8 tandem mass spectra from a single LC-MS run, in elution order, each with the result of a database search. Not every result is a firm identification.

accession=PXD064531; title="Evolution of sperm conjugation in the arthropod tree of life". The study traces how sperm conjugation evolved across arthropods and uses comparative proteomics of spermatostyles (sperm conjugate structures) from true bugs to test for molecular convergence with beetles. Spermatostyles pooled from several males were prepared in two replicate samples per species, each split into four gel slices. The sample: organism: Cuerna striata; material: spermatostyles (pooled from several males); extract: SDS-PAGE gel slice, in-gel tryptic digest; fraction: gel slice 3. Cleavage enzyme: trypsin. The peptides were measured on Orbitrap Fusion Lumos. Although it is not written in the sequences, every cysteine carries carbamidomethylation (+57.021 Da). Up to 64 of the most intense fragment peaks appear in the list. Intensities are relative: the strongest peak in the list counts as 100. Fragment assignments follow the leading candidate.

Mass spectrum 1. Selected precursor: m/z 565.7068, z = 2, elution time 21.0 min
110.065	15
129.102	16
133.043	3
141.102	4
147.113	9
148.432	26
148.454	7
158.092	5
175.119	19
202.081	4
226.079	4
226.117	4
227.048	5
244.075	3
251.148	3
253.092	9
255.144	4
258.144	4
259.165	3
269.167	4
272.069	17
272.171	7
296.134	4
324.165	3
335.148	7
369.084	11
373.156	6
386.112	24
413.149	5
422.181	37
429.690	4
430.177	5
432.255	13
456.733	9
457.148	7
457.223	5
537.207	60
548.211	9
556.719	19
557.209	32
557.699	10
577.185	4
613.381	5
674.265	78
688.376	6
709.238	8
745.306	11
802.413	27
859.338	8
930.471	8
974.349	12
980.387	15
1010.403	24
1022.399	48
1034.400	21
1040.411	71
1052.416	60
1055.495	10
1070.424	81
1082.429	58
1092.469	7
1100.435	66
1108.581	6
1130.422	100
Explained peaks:
133.043 → a1
158.092 → y1-NH3
175.119 → y1
244.075 → a2
272.069 → b2
335.148 → y2
369.084 → b3-NH3
373.156 → y6++
386.112 → b3
422.181 → y3
430.177 → y7++
457.148 → b4
537.207 → y4
577.185 → b5-NH3
674.265 → y5
709.238 → b6
745.306 → y6
859.338 → y7
Peptide call: CQ[Ammonia-loss]NAHDSCR
ID confidence: 0.90
Cleavages seen: 7 of 8

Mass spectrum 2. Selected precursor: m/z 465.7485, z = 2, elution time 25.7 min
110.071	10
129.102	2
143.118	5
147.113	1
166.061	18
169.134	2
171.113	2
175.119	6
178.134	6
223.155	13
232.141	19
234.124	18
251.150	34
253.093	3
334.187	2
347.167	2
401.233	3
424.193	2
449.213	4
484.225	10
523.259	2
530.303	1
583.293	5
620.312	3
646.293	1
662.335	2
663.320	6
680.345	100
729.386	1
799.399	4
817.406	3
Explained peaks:
110.071 → Imm-H
175.119 → y1
223.155 → a2
232.141 → y2
251.150 → b2
253.093 → internal HD
334.187 → internal HPV
347.167 → y3
449.213 → internal PVHD
484.225 → y4
583.293 → y5
662.335 → y6-H2O
663.320 → y6-NH3
680.345 → y6
799.399 → y7-H2O
817.406 → y7
Peptide call: LHPVHDGR
ID confidence: 0.99
Cleavages seen: 7 of 7 | Termini: one end was not made by the enzyme

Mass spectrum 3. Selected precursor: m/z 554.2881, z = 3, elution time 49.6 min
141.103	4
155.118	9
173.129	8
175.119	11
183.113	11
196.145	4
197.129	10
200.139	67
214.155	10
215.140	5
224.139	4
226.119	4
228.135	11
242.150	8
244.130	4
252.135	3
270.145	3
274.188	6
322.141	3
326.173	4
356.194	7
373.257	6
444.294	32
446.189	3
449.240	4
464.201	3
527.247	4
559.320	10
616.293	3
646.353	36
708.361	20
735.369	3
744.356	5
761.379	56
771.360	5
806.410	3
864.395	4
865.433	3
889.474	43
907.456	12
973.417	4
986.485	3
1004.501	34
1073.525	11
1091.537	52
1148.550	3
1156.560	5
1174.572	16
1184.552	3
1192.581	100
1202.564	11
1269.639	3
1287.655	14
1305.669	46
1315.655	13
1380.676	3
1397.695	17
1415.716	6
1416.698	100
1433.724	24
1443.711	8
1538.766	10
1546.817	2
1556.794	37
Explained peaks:
175.119 → y1
197.129 → internal LT-H2O
200.139 → a2
214.155 → internal IQ-CO
215.140 → internal LT
228.135 → b2
242.150 → internal IQ
244.130 → internal DK
274.188 → y2
356.194 → b3
373.257 → y3
444.294 → y4
446.189 → internal SDKD
559.320 → y5
646.353 → y6
708.361 → y13-H2O++
744.356 → y7-NH3
761.379 → y7
889.474 → y8
986.485 → y9-H2O
1004.501 → y9
1073.525 → y10-H2O
1091.537 → y10
1174.572 → y11-H2O
1192.581 → y11
1287.655 → y12-H2O
1305.669 → y12
1415.716 → y13-H2O
1416.698 → y13-NH3
1433.724 → y13
1546.817 → y14
Peptide call: NIQLTSDKDSDAVVR
ID confidence: 0.99
Cleavages seen: 14 of 14 | Termini: one end was not made by the enzyme

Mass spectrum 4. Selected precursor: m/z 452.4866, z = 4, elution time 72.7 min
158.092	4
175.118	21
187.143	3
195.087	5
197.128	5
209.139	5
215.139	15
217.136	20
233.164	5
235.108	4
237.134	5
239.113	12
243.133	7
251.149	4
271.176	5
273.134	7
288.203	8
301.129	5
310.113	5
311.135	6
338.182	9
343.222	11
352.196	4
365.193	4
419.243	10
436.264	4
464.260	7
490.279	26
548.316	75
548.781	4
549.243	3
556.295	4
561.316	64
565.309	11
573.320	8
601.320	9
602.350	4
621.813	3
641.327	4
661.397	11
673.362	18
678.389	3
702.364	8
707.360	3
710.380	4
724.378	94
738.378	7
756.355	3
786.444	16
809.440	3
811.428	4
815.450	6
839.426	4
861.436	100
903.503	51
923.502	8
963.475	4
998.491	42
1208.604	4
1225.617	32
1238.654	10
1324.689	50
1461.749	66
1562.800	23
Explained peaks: -
Peptide call: no confident match

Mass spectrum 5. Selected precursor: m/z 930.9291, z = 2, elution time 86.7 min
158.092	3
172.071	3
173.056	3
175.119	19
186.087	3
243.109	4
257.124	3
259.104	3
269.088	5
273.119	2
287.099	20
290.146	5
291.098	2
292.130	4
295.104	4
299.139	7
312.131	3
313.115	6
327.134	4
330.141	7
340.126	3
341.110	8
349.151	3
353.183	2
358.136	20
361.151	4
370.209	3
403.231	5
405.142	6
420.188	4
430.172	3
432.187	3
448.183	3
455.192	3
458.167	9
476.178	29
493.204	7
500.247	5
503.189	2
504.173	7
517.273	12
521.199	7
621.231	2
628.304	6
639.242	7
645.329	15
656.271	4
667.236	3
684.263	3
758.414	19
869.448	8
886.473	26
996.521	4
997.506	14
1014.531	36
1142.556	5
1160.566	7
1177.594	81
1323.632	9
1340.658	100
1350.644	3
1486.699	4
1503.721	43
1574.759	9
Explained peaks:
158.092 → y1-NH3
172.071 → internal GN
173.056 → b2
175.119 → y1
186.087 → internal NA
243.109 → internal QN
257.124 → internal QQ
259.104 → a3
269.088 → b3-H2O
273.119 → y2-NH3
287.099 → b3
290.146 → y2
292.130 → internal YQ
299.139 → internal YY-CO
327.134 → internal YY
330.141 → a4
340.126 → b4-H2O
341.110 → b4-NH3
349.151 → internal NAY
358.136 → b4
370.209 → internal QQL
403.231 → y3
420.188 → internal YQQ
455.192 → internal YYQ
493.204 → a5
500.247 → y4-NH3
503.189 → b5-H2O
504.173 → b5-NH3
517.273 → y4
521.199 → b5
628.304 → y5-NH3
645.329 → y5
656.271 → a6
667.236 → b6-NH3
684.263 → b6
758.414 → y6
869.448 → y7-NH3
886.473 → y7
996.521 → y8-H2O
997.506 → y8-NH3
1014.531 → y8
1160.566 → y9-NH3
1177.594 → y9
1323.632 → y10-NH3
1340.658 → y10
1486.699 → y11-NH3
1503.721 → y11
1574.759 → y12
Peptide call: N[Deamidated]GNAYYYQQLQNLDR
ID confidence: 0.80
Lower-ranked matches: NGN[Deamidated]AYYYQQLQNLDR 0.20
The site of the modification is ambiguous.

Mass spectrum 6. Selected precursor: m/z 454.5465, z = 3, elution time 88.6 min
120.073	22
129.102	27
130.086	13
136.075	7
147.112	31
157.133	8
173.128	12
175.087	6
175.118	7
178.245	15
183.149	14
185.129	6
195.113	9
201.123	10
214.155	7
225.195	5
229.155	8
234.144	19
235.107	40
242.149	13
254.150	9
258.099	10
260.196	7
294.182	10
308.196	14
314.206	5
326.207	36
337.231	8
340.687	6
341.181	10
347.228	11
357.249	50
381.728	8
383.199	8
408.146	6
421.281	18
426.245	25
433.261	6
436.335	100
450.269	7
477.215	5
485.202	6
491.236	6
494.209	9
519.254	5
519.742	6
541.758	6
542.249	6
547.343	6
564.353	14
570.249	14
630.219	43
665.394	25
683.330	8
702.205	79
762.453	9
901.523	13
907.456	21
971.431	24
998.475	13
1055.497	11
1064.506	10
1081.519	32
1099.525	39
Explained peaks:
129.102 → y1-H2O
130.086 → y1-NH3
147.112 → y1
234.144 → y2
235.107 → a2
314.206 → internal LSI
347.228 → y3
541.758 → y10-NH3++
547.343 → y5
702.205 → b6
998.475 → y9
1081.519 → y10-H2O
1099.525 → y10
Peptide call: DFTNADLSILSK, carrying a calcium ion in place of two protons (+37.947 Da) at an undetermined site
ID confidence: 0.90

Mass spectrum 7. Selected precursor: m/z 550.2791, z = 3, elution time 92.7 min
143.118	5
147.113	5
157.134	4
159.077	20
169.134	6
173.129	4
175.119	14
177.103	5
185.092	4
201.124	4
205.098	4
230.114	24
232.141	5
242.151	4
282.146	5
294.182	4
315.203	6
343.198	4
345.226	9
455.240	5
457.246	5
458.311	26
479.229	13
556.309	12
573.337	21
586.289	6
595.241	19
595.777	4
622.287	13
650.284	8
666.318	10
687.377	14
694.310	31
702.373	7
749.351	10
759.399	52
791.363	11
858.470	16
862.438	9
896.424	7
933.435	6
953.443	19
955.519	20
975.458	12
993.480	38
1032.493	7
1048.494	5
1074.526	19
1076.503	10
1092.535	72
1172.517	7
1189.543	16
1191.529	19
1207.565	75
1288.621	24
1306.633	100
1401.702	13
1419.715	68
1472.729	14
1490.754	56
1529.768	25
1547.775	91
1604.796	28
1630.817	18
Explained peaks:
159.077 → b2
175.119 → y1
230.114 → b3
232.141 → y2
242.151 → internal GAI
315.203 → a4
343.198 → b4
345.226 → y3
458.311 → y4
556.309 → y5-NH3
573.337 → y5
595.241 → b6
595.777 → y11-NH3++
666.318 → a7
694.310 → b7
702.373 → y6
759.399 → y7
791.363 → b8
858.470 → y8
955.519 → y9
1048.494 → a11
1076.503 → b11
1191.529 → b12
1207.565 → y11
1288.621 → y12-H2O
1306.633 → y12
1401.702 → y13-H2O
1419.715 → y13
1490.754 → y14
1529.768 → y15-H2O
1547.775 → y15
Peptide call: TGAIVDVPVGEDLLGR plus a calcium ion in place of two protons (+37.947 Da), site not determined
ID confidence: 0.90

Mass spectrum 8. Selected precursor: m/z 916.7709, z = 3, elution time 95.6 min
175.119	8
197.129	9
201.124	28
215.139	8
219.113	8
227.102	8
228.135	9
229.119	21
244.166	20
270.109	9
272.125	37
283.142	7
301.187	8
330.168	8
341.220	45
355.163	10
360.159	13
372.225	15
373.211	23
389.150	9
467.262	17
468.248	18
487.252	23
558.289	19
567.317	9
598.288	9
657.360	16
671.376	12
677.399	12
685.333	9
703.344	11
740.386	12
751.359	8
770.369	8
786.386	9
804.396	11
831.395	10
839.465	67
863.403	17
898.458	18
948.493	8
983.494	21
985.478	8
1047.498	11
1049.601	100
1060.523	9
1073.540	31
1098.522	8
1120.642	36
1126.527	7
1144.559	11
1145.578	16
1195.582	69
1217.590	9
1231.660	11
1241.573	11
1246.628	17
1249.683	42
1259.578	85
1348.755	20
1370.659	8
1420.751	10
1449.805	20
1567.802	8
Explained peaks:
219.113 → b2
228.135 → internal AVG
244.166 → y2
270.109 → internal PDG
301.187 → y3
330.168 → internal TVE
372.225 → y4
487.252 → y5
657.360 → y7
685.333 → b7-H2O
703.344 → b7
786.386 → y8-H2O
804.396 → y8
831.395 → b9
983.494 → y10-CH4SO
985.478 → b11-H2O
1047.498 → y10
1098.522 → y11-CH4SO
1195.582 → y12-CH4SO
1241.573 → y12-H2O
1259.578 → y12
Peptide call: FAENAAVGAATVESGIPDGWM[Oxidation]GLDAGPK selected as M+1
ID confidence: 0.90
Cleavages seen: 11 of 27